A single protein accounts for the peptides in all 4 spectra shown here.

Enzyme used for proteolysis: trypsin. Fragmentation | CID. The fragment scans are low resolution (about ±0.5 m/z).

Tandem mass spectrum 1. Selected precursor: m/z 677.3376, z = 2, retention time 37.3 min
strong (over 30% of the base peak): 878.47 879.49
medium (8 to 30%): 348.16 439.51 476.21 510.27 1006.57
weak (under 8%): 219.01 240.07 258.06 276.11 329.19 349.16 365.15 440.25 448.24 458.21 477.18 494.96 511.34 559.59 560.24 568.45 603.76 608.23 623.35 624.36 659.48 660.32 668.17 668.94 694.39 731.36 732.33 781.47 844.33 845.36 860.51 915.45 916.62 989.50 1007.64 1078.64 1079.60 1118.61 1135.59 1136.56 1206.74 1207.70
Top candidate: FAEQPSAIAYEK
Estimated confidence: 0.99
Not ruled out: none in contention
Labelled peaks:
| m/z | ion |
|---|---|
| 219.01 | b2 |
| 258.06 | y2-H2O |
| 348.16 | b3 |
| 439.51 | y8++ |
| 458.21 | b4-H2O |
| 476.21 | b4 |
| 477.18 | b4 iso1 |
| 494.96 | y9-H2O++ |
| 510.27 | y4 |
| 511.34 | y4 iso1 |
| 568.45 | y10++ |
| 623.35 | y5 |
| 624.36 | y5 iso1 |
| 660.32 | b6 |
| 694.39 | y6 |
| 731.36 | b7 |
| 732.33 | b7 iso1 |
| 781.47 | y7 |
| 844.33 | b8 |
| 845.36 | b8 iso1 |
| 860.51 | y8-H2O |
| 878.47 | y8 |
| 879.49 | y8 iso1 |
| 915.45 | b9 |
| 916.62 | b9 iso1 |
| 1006.57 | y9 |
| 1007.64 | y9 iso1 |
| 1078.64 | b10 |
| 1079.60 | b10 iso1 |
| 1135.59 | y10 |
| 1136.56 | y10 iso1 |

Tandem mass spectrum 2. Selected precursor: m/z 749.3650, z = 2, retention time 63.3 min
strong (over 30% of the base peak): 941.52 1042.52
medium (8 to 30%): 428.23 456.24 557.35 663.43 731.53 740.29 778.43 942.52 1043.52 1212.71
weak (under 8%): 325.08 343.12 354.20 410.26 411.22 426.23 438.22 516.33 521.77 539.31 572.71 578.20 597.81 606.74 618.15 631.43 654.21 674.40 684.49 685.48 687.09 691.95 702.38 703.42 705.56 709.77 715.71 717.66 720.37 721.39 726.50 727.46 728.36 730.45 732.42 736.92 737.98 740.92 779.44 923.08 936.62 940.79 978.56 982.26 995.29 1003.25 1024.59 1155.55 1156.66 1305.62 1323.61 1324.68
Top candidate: GDLGITYDM[Oxidation]DLLR
Estimated confidence: 0.99
Not ruled out: none in contention
Labelled peaks:
| m/z | ion |
|---|---|
| 343.12 | b4 |
| 428.23 | a5 |
| 438.22 | b5-H2O |
| 456.24 | b5 |
| 516.33 | y4 |
| 521.77 | y8++ |
| 539.31 | b6-H2O |
| 557.35 | b6 |
| 663.43 | y5 |
| 702.38 | b7-H2O |
| 703.42 | b7-H2O iso1 |
| 720.37 | b7 |
| 721.39 | b7 iso1 |
| 740.29 | parent-H2O++ |
| 778.43 | y6 |
| 779.44 | y6 iso1 |
| 941.52 | y7 |
| 942.52 | y7 iso1 |
| 1024.59 | y8-H2O |
| 1042.52 | y8 |
| 1043.52 | y8 iso1 |
| 1155.55 | y9 |
| 1156.66 | y9 iso1 |
| 1212.71 | y10 |
| 1305.62 | b12-H2O |
| 1323.61 | b12 |
| 1324.68 | b12 iso1 |

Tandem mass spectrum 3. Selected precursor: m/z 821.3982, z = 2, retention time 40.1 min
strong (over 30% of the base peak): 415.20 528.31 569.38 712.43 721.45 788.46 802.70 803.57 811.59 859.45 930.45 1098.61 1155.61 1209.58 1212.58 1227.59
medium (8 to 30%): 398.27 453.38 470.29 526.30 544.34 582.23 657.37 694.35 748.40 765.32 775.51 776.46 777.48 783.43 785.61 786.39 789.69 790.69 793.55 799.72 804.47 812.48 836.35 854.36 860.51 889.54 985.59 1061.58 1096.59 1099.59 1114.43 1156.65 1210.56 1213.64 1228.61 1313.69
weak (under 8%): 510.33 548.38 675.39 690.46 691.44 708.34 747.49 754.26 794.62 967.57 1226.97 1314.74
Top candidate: AEQTGGPAAAMELPNGK
Estimated confidence: 0.99
Not ruled out: none in contention
Labelled peaks:
| m/z | ion |
|---|---|
| 398.27 | y4-NH3 |
| 415.20 | y4 |
| 470.29 | b5-NH3 |
| 510.33 | y5-H2O |
| 526.30 | b6-H2O |
| 528.31 | y5 |
| 544.34 | b6 |
| 657.37 | y6 |
| 694.35 | b8-H2O |
| 712.43 | b8 |
| 721.45 | y15++ |
| 765.32 | b9-H2O |
| 783.43 | b9 |
| 788.46 | y7 |
| 836.35 | b10-H2O |
| 854.36 | b10 |
| 859.45 | y8 |
| 860.51 | y8 iso1 |
| 930.45 | y9 |
| 967.57 | b11-H2O |
| 985.59 | b11 |
| 1098.61 | y11 |
| 1099.59 | y11 iso1 |
| 1114.43 | b12 |
| 1155.61 | y12 |
| 1156.65 | y12 iso1 |
| 1209.58 | b13-H2O |
| 1212.58 | y13 |
| 1213.64 | y13 iso1 |
| 1227.59 | b13 |
| 1228.61 | b13 iso1 |
| 1313.69 | y14 |
| 1314.74 | y14 iso1 |

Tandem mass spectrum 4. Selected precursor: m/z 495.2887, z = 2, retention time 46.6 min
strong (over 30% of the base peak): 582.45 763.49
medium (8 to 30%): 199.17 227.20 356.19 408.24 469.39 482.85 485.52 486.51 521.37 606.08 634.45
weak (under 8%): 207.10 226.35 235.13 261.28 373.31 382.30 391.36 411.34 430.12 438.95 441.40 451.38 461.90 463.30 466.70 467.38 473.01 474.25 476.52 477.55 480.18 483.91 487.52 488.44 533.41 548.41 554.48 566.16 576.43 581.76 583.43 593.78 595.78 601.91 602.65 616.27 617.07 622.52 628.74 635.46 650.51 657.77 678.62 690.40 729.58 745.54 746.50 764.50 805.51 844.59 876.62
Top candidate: IIELLM[Oxidation]NK
Estimated confidence: 0.99
Not ruled out: none in contention
Labelled peaks:
| m/z | ion |
|---|---|
| 199.17 | a2 |
| 227.20 | b2 |
| 356.19 | b3 |
| 408.24 | y3 |
| 438.95 | y7++ |
| 469.39 | b4 |
| 521.37 | y4 |
| 582.45 | b5 |
| 583.43 | b5 iso1 |
| 634.45 | y5 |
| 635.46 | y5 iso1 |
| 729.58 | b6 |
| 745.54 | y6-H2O |
| 763.49 | y6 |
| 764.50 | y6 iso1 |
| 876.62 | y7 |

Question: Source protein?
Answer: Uncharacterized protein, UPF0371 family (SAMN02745229_00002, A0A1M5PIV7, Butyrivibrio fibrisolvens).

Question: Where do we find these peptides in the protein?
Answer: GDLGITYDMDLLR (85-97), FAEQPSAIAYEK (117-128), IIELLMNK (327-334), AEQTGGPAAAMELPNGK (352-368).

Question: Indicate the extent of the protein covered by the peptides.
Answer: The peptides include 50 of the 494 residues of the protein (10%).